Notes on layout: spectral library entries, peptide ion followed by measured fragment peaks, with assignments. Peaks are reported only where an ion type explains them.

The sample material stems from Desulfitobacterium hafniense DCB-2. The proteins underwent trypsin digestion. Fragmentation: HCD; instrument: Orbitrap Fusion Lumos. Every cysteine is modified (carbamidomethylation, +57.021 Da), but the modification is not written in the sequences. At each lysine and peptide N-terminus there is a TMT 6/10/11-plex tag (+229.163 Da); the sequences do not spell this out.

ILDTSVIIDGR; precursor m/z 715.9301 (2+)
112.088	2	R-NH3 immonium
157.110	1	y1-H2O
158.094	9	y1-NH3
175.120	11	y1
215.116	9	y2-NH3
229.120	3	internal-LD
230.172	50	intact tag
232.142	100	y2
270.147	3	internal-TSV-H2O
288.158	2	internal-TSV
300.194	1	internal-SVI
315.262	19	a1
330.144	6	y3-NH3
330.169	1	internal-LDT
342.206	2	internal-IID
343.258	22	b1
347.171	4	y3
401.243	2	internal-TSVI
403.186	2	internal-DTSV
417.202	1	internal-LDTS
428.348	2	a2
443.229	3	y4-NH3
456.343	9	b2
460.256	3	y4
556.314	1	y5-NH3
571.371	30	b3
573.340	4	y5
644.424	2	a4
654.408	2	b4-H2O
672.418	10	b4
706.925	2	precursor-H2O++
731.457	5	a5
741.441	13	b5-H2O
759.451	33	b5
830.526	7	a6
840.510	10	b6-H2O
842.479	3	y8-H2O
858.521	27	b6
860.491	35	y8
943.612	2	a7
957.508	1	y9-H2O
958.493	1	y9-NH3
971.606	14	b7
975.519	11	y9
1084.691	3	b8
1088.603	22	y10
1199.718	12	b9
Reliability: almost certain, 99%

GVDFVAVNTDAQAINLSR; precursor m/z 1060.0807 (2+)
112.088	2	R-NH3 immonium
120.082	2	F immonium
158.094	4	y1-NH3
175.120	17	y1
200.105	6	internal-AQ
200.141	5	internal-IN-CO
214.120	2	internal-VN
216.100	6	internal-NT
228.136	7	internal-IN
230.172	25	intact tag
245.126	6	y2-NH3
259.199	7	a1
262.153	5	y2
263.105	2	internal-DF
271.142	6	internal-AQA
285.158	2	internal-AVN
287.194	24	b1
299.174	5	internal-AIN
315.133	2	internal-DAQ
315.169	2	internal-VNT
318.184	2	internal-FVA
331.128	3	internal-NTD
358.211	3	y3-NH3
358.268	19	a2
362.174	4	internal-VDF
375.238	4	y3
386.170	3	internal-DAQA
386.264	13	b2
402.165	4	internal-NTDA
416.181	1	internal-TDAQ
427.234	2	internal-QAIN
433.212	3	internal-DFVA
472.255	7	y4-NH3
489.282	8	y4
501.292	100	b3
602.367	3	y5
620.366	9	a4
648.361	38	b4
673.404	5	y6
719.435	13	a5
747.430	33	b5
790.472	4	a6
801.463	3	y7
818.467	37	b6
854.490	2	y8-H2O
872.501	50	y8
889.541	3	a7
917.537	16	b7
970.506	3	y9-NH3
987.530	5	y9
1031.581	6	b8
1051.576	2	precursor-NH3++
1088.578	4	y10
1089.581	4	y10 isotope
1185.596	3	y11-NH3
1186.597	4	y11-NH3 isotope
1202.621	8	y11
1203.624	11	y11 isotope
1247.656	6	b10
1248.659	8	b10 isotope
1301.688	6	y12
1318.693	3	b11
1355.712	2	y13-NH3
1372.727	10	y13
1471.796	3	y14
1601.851	2	y15-NH3
1618.864	5	y15
Reliability: almost certain, 99%